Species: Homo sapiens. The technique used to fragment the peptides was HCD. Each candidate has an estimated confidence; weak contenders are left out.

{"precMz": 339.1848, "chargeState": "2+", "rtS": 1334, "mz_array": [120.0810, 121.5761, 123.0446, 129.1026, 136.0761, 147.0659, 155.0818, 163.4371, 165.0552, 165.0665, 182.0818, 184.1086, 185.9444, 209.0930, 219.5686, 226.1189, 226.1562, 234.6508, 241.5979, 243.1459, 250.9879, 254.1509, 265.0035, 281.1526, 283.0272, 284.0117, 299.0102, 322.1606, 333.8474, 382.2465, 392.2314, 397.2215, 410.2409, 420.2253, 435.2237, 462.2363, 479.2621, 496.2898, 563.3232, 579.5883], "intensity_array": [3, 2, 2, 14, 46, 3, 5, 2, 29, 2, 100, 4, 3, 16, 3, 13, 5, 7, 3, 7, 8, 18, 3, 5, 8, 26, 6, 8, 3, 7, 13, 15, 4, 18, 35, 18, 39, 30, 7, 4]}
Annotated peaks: Imm-Y = 136.0761 | int PG = 155.0818 | y1 = 182.0818 | b2-NH3 = 226.1189 | int KP = 226.1562 | b2 = 243.1459 | int PGV = 254.1509 | y2 = 281.1526 | int KPGV = 382.2465 | b4 = 397.2215 | y4 = 435.2237 | b5-NH3 = 479.2621 | b5 = 496.2898 | y5 = 563.3232
Shortlist:
  NKPGVY [85%]
PTMs: none
Monoisotopic mass: 676.3544 Da
Measured neutral mass: 676.355 Da